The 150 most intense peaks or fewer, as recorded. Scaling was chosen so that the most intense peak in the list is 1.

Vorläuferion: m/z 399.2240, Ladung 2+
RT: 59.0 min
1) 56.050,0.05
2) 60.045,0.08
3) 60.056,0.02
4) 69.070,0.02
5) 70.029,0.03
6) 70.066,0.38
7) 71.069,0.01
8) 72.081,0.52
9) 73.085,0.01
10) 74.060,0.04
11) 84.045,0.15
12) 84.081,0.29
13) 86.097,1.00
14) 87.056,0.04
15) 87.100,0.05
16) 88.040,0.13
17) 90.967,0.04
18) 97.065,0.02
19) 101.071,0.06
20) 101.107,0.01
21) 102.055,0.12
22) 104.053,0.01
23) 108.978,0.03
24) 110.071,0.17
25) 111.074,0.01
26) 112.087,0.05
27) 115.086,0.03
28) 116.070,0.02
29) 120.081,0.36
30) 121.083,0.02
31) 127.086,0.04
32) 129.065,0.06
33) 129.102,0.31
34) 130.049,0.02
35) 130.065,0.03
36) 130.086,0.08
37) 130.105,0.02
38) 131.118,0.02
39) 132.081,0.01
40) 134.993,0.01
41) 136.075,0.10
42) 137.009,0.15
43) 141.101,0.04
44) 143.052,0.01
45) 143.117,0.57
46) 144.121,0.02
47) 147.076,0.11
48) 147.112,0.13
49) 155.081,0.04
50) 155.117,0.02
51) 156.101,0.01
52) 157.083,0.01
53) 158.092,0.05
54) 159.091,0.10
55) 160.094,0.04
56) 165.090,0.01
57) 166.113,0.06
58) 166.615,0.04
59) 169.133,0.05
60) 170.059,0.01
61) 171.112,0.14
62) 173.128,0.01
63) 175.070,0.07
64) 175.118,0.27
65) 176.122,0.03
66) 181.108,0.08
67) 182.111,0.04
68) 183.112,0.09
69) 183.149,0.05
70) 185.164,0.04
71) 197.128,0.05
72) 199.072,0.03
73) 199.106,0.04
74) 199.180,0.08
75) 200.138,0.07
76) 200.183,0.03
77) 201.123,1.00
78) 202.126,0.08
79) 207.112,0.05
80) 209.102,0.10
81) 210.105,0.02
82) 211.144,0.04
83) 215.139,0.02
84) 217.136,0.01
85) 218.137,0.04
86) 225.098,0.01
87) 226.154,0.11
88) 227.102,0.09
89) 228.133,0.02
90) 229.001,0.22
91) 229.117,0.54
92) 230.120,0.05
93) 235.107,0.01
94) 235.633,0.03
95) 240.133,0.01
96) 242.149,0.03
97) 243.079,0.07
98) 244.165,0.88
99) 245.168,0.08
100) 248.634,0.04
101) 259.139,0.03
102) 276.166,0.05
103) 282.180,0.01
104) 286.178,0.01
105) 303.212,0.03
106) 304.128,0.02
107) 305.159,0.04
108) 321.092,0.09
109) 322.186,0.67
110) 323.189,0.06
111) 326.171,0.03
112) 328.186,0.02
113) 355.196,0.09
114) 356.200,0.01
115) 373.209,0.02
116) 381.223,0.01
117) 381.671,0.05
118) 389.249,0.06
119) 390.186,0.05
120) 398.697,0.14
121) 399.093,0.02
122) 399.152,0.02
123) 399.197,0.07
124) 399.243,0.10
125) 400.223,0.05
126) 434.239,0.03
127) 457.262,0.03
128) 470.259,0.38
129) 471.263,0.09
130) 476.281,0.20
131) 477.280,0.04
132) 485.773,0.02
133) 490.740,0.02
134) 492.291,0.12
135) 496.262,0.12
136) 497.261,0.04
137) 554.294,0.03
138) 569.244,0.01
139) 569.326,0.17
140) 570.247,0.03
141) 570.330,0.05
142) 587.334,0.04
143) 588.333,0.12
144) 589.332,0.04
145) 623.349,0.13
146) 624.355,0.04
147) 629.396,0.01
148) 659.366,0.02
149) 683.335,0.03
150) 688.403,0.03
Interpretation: LDVPEPK 98%
Molecular formula: C36H60N8O12 | Monoisotopic mass: 796.4331 Da | Precursor mass error: +0.5 ppm | Matched intensity: 49% | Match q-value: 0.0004 | Source protein: Obscurin, cytoskeletal calmodulin and titin-interacting RhoGEF (Obscn, A0A0G2JUP3) | Precursor neutral mass: 796.433 Da
Identified fragments:
86.097: imm(L/I)
201.123: a2
244.165: y2
229.117: b2
72.081: imm(V)
70.066: imm(P)
470.259: y4
129.102: y1-H2O
84.081: imm(K-NH3)
569.326: y5
84.045: imm(E-H2O)
88.040: imm(D)
147.112: y1
102.055: imm(E)
226.154: y2-H2O
355.196: y3-H2O
471.263: y4 13C
227.102: int(PE)
130.086: y1-NH3
202.126: a2 13C
245.168: y2 13C
197.128: int(VP)
230.120: b2 13C
169.133: int(VP-CO)
87.100: imm(L/I) 13C
570.330: y5 13C
199.106: int(PE-CO)
326.171: int(VPE)
235.633: y4(2+)
373.209: y3
328.186: b3
101.107: imm(K)
71.069: imm(P) 13C
73.085: imm(V) 13C
356.200: y3-H2O 13C

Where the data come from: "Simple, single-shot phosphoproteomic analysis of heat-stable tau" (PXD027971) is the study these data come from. Species in the dataset: Macaca mulatta and Rattus norvegicus. Recorded for this sample: material: dorsolateral prefrontal cortex; time: 28.6 years of age; age group: aged; extract: heat-stable fraction, total lysate (unenriched). Proteolytic enzyme: trypsin. Recorded on Q Exactive.